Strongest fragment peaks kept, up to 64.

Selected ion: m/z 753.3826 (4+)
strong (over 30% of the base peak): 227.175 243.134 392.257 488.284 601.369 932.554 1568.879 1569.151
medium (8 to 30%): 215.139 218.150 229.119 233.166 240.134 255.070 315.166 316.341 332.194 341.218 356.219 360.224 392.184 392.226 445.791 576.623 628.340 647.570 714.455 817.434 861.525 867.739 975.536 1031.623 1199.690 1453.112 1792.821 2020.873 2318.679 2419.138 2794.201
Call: [Gln->pyro-Glu]-QRPREEQAEADGTAEAEKVAFLLGVNAK
Posterior probability: 90%
Alternatives: none
Modifications: cyclisation to pyroglutamate on the N-terminus
Share of listed intensity explained: 25%
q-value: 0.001
Precursor neutral mass: 3009.501 Da
Marked peaks:
932.554 y9
488.284 y5
601.369 y6
861.525 y8
332.194 y3
1031.623 y10
315.166 y3-NH3
714.455 y7
218.150 y2

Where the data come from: organism=Schistosoma mansoni. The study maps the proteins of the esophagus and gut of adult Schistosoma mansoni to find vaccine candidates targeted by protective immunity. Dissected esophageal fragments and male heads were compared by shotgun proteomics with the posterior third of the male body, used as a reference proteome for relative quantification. The sample: material: esophageal fragment; time: adult, 45 days after mouse infection. Protease for the digest: trypsin.